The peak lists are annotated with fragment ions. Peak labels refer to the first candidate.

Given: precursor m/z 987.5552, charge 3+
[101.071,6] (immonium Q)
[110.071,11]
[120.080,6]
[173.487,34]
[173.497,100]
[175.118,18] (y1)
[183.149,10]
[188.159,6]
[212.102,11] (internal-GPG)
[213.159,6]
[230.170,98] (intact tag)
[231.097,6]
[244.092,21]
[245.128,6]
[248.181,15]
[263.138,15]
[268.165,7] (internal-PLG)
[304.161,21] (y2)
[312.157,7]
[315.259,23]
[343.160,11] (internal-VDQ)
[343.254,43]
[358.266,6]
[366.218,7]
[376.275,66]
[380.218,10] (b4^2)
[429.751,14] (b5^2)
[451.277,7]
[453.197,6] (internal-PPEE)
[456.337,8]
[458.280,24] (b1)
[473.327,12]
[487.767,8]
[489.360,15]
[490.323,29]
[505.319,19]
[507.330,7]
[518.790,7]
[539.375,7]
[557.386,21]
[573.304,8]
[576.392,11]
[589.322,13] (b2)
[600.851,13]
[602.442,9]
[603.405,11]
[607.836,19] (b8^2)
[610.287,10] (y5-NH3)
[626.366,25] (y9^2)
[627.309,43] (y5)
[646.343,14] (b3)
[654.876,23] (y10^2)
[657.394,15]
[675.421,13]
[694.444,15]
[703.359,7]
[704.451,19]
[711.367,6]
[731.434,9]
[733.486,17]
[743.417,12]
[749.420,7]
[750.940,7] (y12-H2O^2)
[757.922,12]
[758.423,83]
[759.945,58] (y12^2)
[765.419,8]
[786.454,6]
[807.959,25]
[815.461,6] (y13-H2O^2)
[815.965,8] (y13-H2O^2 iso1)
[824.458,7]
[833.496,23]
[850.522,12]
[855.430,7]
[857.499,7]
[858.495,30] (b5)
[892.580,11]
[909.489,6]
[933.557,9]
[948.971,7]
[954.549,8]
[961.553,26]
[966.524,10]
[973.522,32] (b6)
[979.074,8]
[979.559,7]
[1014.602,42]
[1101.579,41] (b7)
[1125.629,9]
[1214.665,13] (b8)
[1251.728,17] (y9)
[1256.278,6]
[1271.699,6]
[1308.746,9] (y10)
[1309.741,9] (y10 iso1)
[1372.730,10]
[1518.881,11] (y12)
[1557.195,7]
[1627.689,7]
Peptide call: [TMT6plex]-K[Succinyl]MGLVDQLVEPLGPGLK[TMT6plex]PPEER (0.90)
Mass error: -0.7 ppm; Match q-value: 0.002; Residues whose order the peaks leave open: V9-E10, P11-L12, P14-K17, P18-E20

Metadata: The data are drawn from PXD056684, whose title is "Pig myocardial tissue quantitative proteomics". Derived from Sus scrofa domesticus. Proteins were cut into peptides with trypsin. MS instrument: Orbitrap Fusion | fragmentation: HCD.